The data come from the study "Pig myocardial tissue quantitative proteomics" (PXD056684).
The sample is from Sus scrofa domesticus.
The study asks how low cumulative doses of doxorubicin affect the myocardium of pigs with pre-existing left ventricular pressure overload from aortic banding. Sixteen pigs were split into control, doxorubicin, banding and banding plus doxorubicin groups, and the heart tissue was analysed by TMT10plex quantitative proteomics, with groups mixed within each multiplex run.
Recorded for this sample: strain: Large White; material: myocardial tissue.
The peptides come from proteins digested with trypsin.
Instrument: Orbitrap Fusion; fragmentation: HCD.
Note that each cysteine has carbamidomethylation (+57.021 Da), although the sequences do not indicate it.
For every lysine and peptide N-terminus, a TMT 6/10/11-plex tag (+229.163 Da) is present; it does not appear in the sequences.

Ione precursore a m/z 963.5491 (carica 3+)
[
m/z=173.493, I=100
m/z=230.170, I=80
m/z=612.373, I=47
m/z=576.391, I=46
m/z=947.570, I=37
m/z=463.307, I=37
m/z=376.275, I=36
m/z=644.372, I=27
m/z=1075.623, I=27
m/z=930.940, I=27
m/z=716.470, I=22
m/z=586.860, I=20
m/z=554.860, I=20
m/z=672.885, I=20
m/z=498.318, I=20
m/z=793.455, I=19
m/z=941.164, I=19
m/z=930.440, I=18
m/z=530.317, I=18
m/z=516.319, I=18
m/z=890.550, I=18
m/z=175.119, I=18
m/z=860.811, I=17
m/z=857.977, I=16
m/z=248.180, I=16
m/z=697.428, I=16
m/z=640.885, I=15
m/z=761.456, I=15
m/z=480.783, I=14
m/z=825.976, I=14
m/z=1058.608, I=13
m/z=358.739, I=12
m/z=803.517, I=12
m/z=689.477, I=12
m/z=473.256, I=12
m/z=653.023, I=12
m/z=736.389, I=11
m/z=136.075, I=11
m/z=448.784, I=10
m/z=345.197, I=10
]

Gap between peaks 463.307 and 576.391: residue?
A difference of 113.084 is observed; it matches leucine or isoleucine (L/I), residue mass 113.084.

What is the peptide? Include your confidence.
KEPM(+15.99)VIN(+0.98)GIQEVQGSNILSK (85%); else KEP(+15.99)MVIN(+0.98)GIQEVQGSNILSK (15%)
The site of the modification is ambiguous.

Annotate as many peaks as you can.
y1 at 376.28, y2 at 463.31, y3 at 576.39, y4 at 689.48, y5 at 803.52, y6 at 890.55, y7 at 947.57, y8 at 1075.62, b2 at 716.47, b2++ at 358.74, b4++ at 480.78, b5++ at 530.32, b6++ at 586.86, b7++ at 644.37, b8++ at 672.89, b10++ at 793.46, b11++ at 857.98, y8-NH3 at 1058.61, cleaved tag at 230.17

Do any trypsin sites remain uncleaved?
n = 1; after K1.